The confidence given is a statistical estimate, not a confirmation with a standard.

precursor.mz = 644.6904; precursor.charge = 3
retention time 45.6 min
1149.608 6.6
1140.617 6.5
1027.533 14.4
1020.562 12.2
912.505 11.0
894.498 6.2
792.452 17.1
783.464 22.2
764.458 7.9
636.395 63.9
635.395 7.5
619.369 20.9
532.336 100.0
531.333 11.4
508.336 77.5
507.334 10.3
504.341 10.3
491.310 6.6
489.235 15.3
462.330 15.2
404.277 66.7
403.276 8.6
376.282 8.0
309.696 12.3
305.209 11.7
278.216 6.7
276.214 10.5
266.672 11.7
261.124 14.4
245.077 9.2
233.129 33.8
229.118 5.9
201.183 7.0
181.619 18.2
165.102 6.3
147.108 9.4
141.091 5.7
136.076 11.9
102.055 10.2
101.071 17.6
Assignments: no assignments
Proposed sequence: none found

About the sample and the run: The sample was prepared from Capra hircus. Recorded for this sample: strain: Anhui white goat; material: ovary; itraq mix: prepubertal and pubertal ovaries. The proteins underwent trypsin digestion. Instrument used: Q Exactive HF.